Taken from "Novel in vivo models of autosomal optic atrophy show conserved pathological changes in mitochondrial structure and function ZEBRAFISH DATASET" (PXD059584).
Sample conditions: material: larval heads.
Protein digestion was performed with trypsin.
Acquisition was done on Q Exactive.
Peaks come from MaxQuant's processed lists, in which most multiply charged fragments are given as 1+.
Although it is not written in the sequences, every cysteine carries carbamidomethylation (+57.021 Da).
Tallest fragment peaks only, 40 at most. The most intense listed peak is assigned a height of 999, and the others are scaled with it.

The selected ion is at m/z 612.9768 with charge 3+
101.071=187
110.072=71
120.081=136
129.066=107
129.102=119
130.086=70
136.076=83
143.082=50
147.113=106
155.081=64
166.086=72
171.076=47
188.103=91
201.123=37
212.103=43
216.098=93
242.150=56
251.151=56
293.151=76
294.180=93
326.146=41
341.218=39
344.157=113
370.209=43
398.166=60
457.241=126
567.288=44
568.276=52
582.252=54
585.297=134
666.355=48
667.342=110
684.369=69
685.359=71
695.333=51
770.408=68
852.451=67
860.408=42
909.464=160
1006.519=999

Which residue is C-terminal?
Residue: lysine (K).

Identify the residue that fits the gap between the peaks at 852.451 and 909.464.
For a gap of 57.013, the match is glycine (G), with residue mass 57.021.

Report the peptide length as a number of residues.
17 residues long.

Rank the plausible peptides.
* NTQIQVM[+15.9949]PGGGETTLFK, high, 99%

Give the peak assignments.
101.071	imm Q
120.081	imm F
129.102	y1-H2O
130.086	y1-NH3
147.113	y1
155.081	int. PG
188.103	a2
212.103	int. PGG
216.098	b2
242.150	int. QI
294.180	y2
326.146	b3-H2O
341.218	int. IQV
344.157	b3
370.209	int. QIQ
398.166	int. PGGGE
457.241	b4
567.288	b5-H2O
568.276	b5-NH3
585.297	b5
666.355	b6-H2O
667.342	b6-NH3
684.369	b6
852.451	y8
909.464	y9
1006.519	y10

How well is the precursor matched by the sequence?
-0.1 ppm, based on a calculated m/z of 612.9769.

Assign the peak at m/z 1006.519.
Identity of m/z 1006.519: y10 - the last 10 residues (PGGGETTLFK), charge 1+.

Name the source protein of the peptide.
Macrophage-capping protein (scinla, A0JMJ1), residues 318 to 334.

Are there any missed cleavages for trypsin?
No missed cleavages.